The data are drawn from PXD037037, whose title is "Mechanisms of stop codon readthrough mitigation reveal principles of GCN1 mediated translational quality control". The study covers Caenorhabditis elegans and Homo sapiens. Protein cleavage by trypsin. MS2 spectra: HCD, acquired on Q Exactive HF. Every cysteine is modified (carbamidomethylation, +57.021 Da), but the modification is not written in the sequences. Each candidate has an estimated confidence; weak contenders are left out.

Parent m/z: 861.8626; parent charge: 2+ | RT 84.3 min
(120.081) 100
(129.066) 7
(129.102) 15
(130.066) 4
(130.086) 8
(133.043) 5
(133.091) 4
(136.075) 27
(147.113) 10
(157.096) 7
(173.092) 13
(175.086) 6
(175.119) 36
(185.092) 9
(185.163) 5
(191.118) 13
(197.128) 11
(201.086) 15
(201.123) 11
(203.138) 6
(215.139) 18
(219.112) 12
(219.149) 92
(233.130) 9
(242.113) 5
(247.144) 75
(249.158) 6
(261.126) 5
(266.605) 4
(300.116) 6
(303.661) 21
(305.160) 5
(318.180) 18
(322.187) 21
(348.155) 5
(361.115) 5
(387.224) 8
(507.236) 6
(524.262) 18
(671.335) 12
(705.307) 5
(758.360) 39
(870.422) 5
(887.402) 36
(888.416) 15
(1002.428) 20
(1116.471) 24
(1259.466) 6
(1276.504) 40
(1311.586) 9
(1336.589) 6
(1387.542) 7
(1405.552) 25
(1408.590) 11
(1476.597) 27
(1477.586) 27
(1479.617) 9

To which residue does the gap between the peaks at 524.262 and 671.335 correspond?
With a residue mass of 147.068, phenylalanine (F) matches the gap of 147.073.

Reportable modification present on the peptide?
Yes. On the peptide: oxidation on W11.

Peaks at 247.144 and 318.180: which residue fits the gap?
A residue mass of 71.037, that of alanine (A), matches the observed gap of 71.036.

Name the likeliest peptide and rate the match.
VFAECNDESFW[Oxidation]FR
ID confidence: 0.90

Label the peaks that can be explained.
120.08 = Imm-F, 219.15 = a2, 247.14 = b2, 1276.50 = y9, 758.36 = y5, 175.12 = y1, 887.40 = y6, 1476.60 = y11, 1405.55 = y10, 1116.47 = y8, 322.19 = y2, 1002.43 = y7, 524.26 = y3, 318.18 = b3, 201.09 = int. AE, 173.09 = int. AE-CO, 191.12 = int. FA-CO, 219.11 = int. FA, 671.34 = y4, 1387.54 = y10-H2O, 1259.47 = y9-NH3, 507.24 = y3-NH3, 361.12 = int. AEC, 348.16 = int. FAE, 133.04 = Imm-C(cam), 305.16 = y2-NH3

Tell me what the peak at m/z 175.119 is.
The ion at m/z 175.119 is y1, corresponding to the last residue (R), charge 1+.

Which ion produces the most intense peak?
The m/z 120.081 peak is Imm-F, meaning the immonium ion of phenylalanine.